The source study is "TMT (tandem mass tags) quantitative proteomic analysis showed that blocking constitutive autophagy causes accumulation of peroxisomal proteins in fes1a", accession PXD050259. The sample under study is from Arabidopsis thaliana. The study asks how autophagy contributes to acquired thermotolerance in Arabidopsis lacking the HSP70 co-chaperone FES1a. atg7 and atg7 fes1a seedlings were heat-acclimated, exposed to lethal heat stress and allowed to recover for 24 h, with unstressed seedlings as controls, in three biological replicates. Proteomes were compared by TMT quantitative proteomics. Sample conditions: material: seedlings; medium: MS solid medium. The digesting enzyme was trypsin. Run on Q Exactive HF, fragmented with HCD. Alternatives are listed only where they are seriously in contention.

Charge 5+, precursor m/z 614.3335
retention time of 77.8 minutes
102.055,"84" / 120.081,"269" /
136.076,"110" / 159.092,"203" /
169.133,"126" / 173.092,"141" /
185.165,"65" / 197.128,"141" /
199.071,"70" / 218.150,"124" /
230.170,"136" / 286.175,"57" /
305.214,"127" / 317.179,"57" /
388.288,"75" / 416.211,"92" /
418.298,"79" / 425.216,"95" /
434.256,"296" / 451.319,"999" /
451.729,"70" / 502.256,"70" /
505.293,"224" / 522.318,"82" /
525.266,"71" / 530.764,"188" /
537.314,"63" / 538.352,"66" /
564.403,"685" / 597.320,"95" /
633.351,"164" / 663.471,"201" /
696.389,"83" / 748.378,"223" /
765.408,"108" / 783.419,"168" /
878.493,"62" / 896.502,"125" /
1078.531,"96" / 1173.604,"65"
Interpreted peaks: 102.06 [imm. E], 159.09 [imm. W], 169.13 [int PV-CO], 173.09 [int TA], 197.13 [int PV], 305.21 [tag ion], 434.26 [b1], 451.32 [y1], 505.29 [b2], 525.27 [int PVVND], 564.40 [y2], 633.35 [b3], 663.47 [y3], 748.38 [b4], 1078.53 [b8], 1173.60 [b9-H2O]
Proposed peptides:
  [+304.2071]-EAQDTATGIPVVNDSTWDSLVLK[+304.2071] | 90%
PTMs: a TMTpro tag on the N-terminus and a TMTpro tag on K23; Molecular formula: C123[13C]14H221N29[15N]4O45; Monoisotopic mass: 3066.6370 Da; Precursor mass error: -1.9 ppm; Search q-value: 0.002; Peptide ends: one end was not made by the enzyme